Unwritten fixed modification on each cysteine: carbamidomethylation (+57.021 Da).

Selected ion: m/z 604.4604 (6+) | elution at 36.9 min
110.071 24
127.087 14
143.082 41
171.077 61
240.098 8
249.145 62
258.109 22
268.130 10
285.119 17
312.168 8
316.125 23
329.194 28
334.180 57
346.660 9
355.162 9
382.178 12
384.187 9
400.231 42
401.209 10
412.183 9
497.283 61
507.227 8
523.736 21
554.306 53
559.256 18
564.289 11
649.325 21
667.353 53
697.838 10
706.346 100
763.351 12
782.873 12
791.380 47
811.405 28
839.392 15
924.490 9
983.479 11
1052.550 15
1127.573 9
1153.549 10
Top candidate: GSNGIKGH(ox)RGFP(ox)GNP(ox)GPP(ox)GSP(ox)GAAGHQGAIGSP(ox)GPAGPR, less likely
Peak assignments:
110.071 24 immonium H
127.087 14 unassigned
143.082 41 int. AA
171.077 61 int. P(ox)G
240.098 8 int. P(ox)GS-H2O
249.145 62 y5++
258.109 22 int. P(ox)GS
268.130 10 int. P(ox)GP
285.119 17 int. P(ox)GN
312.168 8 y3-NH3
316.125 23 b4
329.194 28 y3
334.180 57 y7++
346.660 9 unassigned
355.162 9 int. PP(ox)GS
382.178 12 unassigned
384.187 9 unassigned
400.231 42 y4
401.209 10 unassigned
412.183 9 b5-NH3
497.283 61 y5
507.227 8 unassigned
523.736 21 unassigned
554.306 53 y6
559.256 18 unassigned
564.289 11 b11++
649.325 21 b13++
667.353 53 y7
697.838 10 b14-NH3++
706.346 100 b14++
763.351 12 unassigned
782.873 12 b16-NH3++
791.380 47 b16++
811.405 28 y9
839.392 15 unassigned
924.490 9 y10
983.479 11 unassigned
1052.550 15 y12
1127.573 9 b11
1153.549 10 unassigned

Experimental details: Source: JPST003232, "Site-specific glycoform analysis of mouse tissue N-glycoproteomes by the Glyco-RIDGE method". The sample analysed here came from Mus musculus. The proteins underwent trypsin digestion. MS instrument: LTQ Orbitrap Velos.